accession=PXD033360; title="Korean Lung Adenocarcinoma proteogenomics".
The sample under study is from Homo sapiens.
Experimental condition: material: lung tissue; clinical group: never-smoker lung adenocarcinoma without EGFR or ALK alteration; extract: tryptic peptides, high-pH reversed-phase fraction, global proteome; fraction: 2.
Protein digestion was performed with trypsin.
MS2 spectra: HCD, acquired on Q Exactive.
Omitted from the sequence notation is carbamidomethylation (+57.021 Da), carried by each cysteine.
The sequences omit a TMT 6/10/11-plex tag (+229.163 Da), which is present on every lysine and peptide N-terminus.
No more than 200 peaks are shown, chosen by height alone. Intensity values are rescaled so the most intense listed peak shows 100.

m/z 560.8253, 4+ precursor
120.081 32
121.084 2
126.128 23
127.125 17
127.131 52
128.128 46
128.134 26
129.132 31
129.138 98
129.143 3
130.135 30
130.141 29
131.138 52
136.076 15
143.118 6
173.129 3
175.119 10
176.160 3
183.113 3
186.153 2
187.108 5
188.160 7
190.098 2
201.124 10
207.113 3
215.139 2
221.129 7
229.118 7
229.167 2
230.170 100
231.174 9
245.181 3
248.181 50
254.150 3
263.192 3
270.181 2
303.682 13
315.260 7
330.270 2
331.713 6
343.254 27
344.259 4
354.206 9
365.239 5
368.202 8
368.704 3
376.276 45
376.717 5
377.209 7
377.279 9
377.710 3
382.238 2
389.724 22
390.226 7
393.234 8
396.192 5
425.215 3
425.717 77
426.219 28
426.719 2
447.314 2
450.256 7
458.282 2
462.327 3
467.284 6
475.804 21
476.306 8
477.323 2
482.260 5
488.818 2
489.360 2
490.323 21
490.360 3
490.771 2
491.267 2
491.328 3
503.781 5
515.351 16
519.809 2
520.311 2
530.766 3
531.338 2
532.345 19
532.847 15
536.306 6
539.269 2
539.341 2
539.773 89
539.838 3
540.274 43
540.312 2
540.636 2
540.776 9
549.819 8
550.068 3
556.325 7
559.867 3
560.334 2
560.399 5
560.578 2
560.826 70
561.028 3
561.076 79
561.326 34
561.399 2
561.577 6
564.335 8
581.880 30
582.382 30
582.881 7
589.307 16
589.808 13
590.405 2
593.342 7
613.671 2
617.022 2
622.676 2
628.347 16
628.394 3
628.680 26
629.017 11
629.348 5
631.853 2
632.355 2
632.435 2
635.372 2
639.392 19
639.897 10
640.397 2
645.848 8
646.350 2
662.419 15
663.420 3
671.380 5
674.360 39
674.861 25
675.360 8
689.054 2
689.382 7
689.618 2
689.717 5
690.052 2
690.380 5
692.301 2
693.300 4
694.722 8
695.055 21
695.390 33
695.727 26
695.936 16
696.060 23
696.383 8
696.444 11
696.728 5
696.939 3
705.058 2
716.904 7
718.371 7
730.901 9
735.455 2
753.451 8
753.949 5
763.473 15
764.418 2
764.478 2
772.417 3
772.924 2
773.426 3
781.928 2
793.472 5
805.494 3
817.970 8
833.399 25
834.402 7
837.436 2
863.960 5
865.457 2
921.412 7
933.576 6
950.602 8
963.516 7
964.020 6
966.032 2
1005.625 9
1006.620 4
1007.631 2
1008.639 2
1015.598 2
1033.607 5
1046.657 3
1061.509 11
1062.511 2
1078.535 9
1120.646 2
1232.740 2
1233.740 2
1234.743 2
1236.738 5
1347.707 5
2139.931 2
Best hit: YGREDLDVLGLTFRK, probability 0.99
Molecular formula: C96[13C]8H168N24[15N]2O28
Calculated monoisotopic mass: 2239.2730 Da
Precursor error: -0.4 ppm
Cleavages seen: 12 of 14
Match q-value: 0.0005
Protein: Beta-arrestin-1 (ARRB1, P49407)
Protein positions: 63-77
Species: Homo sapiens
Order not shown by the fragments: T12-R14
Marked peaks: [(376.28, "y1"), (950.60, "y6"), (475.80, "y6++"), (532.35, "y7++"), (581.88, "y8++"), (639.39, "y9++"), (695.94, "y10++"), (753.45, "y11++"), (817.97, "y12++"), (393.23, "b1"), (450.26, "b2"), (303.68, "b3++"), (368.20, "b4++"), (425.72, "b5++"), (963.52, "b6"), (482.26, "b6++"), (1078.54, "b7"), (539.77, "b7++"), (589.31, "b8++"), (645.85, "b9++"), (1347.71, "b10"), (674.36, "b10++"), (730.90, "b11++"), (515.35, "y2-NH3"), (662.42, "y3-NH3"), (331.71, "y3-NH3++"), (763.47, "y4-NH3"), (382.24, "y4-NH3++"), (933.58, "y6-NH3"), (1046.66, "y7-NH3"), (718.37, "b4-NH3"), (833.40, "b5-NH3"), (1061.51, "b7-NH3"), (530.77, "b7-H2O++"), (772.42, "b12-H2O++"), (365.24, "a1"), (556.33, "p-H2O++++"), (560.83, "p++++"), (1120.65, "p++"), (201.12, "int. DL-CO"), (215.14, "int. LT"), (229.12, "int. DL"), (270.18, "int. VLG"), (120.08, "imm. F"), (136.08, "imm. Y"), (230.17, "intact tag"), (126.13, "reporter ion"), (127.13, "reporter ion"), (127.13, "reporter ion"), (128.13, "reporter ion"), (128.13, "reporter ion"), (129.13, "reporter ion"), (129.14, "reporter ion"), (129.14, "reporter ion"), (130.14, "reporter ion"), (130.14, "reporter ion"), (131.14, "reporter ion"), (121.08, "imm. F iso1"), (231.17, "intact tag iso1"), (368.70, "b4++ iso1"), (377.28, "y1 iso1"), (426.22, "b5++ iso1"), (426.72, "b5++ iso2"), (476.31, "y6++ iso1"), (532.85, "y7++ iso1"), (540.27, "b7++ iso1"), (540.78, "b7++ iso2"), (561.08, "p++++ iso1"), (561.33, "p++++ iso2"), (561.58, "p++++ iso3"), (582.38, "y8++ iso1"), (582.88, "y8++ iso2"), (589.81, "b8++ iso1"), (639.90, "y9++ iso1"), (640.40, "y9++ iso2"), (646.35, "b9++ iso1"), (663.42, "y3-NH3 iso1"), (674.86, "b10++ iso1"), (675.36, "b10++ iso2"), (696.44, "y10++ iso1"), (696.94, "y10++ iso2"), (753.95, "y11++ iso1"), (764.48, "y4-NH3 iso1"), (772.92, "b12-H2O++ iso1"), (773.43, "b12-H2O++ iso2"), (834.40, "b5-NH3 iso1"), (1062.51, "b7-NH3 iso1")]